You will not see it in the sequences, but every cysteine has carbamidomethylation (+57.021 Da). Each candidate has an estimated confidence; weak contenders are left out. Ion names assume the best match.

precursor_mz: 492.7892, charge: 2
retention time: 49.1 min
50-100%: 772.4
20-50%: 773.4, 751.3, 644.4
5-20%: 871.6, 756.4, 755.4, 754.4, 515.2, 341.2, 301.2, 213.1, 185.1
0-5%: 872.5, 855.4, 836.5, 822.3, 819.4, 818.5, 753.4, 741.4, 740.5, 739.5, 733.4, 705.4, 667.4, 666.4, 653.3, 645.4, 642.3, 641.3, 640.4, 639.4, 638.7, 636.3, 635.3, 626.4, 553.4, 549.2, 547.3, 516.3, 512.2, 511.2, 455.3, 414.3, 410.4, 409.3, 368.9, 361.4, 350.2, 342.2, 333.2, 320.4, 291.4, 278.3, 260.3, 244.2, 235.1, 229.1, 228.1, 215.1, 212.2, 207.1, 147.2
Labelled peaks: 301.2 y3+ +GPK, 414.3 y4+ +I, 515.2 y5+ +T, 644.4 y6+ +E, 772.4 y7+ +Q, 871.6 y8+ +V, 213.1 b2+ +IV, 341.2 b3+ +Q, 741.4 b7+, 754.4 y7-H2O+, 755.4 y7-NH3+, 666.4 b6-H2O+, 185.1 a2+, 516.3 y5+ 13C, 645.4 y6+ 13C, 756.4 y7-NH3+ 13C, 773.4 y7+ 13C, 872.5 y8+ 13C
What it could be:
1. IVQETIGPK: 99%
PTMs: none | Calculated monoisotopic mass: 983.5651 Da | Mass error: -1.3 ppm | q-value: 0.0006 | From protein: Uncharacterized protein (Bd3355, Q6MI24) | Organism: Bdellovibrio bacteriovorus | Measured neutral mass: 983.564 Da

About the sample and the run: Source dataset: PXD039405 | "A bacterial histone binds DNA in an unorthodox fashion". Sample details: organism: Bdellovibrio bacteriovorus; material: cells; extract: sucrose gradient top fraction (soluble cytosolic proteins); method: LTQ Orbitrap Velos, CID, 120 min stepped gradient. Proteolysis: trypsin. Fragmentation technique: CID. Fragment tolerance: 0.5 m/z.